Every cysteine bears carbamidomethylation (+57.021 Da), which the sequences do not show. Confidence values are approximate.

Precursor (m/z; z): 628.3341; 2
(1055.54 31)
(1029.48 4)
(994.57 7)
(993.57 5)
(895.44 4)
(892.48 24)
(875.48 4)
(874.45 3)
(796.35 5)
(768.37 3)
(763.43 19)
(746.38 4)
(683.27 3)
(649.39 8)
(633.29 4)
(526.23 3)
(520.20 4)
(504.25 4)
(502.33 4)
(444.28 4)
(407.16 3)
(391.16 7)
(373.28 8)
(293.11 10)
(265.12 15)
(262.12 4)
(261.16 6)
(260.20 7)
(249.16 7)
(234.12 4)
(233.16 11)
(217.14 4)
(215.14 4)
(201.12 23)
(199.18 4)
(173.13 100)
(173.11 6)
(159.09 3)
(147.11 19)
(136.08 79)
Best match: SLYENFELLK
P(correct): 0.99
Precursor error: +3.2 ppm; Matched intensity: 78%; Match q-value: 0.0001; Observed mass: 1254.654 Da; Residues whose order the peaks leave open: S1-L2
Annotated peaks:
* 136.08 = immonium Y
* 147.11 = y1
* 173.13 = a2
* 201.12 = b2
* 260.20 = y2
* 262.12 = NF internal
* 265.12 = YE-CO internal
* 293.11 = YE internal
* 373.28 = y3
* 391.16 = ENF internal
* 407.16 = YEN internal
* 502.33 = y4
* 504.25 = NFEL internal
* 520.20 = ENFE internal
* 649.39 = y5
* 763.43 = y6
* 892.48 = y7
* 1055.54 = y8

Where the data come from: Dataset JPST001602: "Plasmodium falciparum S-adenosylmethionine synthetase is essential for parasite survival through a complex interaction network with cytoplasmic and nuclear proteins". The study characterises S-adenosylmethionine synthetase (PfSAMS) of Plasmodium falciparum with a conditional knockdown and proximity-dependent biotin identification (BioID). Parasite lines expressing PfSAMS fused to GFP-BirA were biotin-labelled, and biotinylated proteins from schizonts or gametocytes were enriched on streptavidin and compared with controls to define the PfSAMS interaction network. Recorded for this sample: organism: Plasmodium falciparum; strain: NF54; extract: streptavidin pull-down of biotinylated proteins; method: nanoLC-MS/MS Orbitrap Exploris 480 DDA positive mode. Digestion: trypsin. Fragmentation | HCD.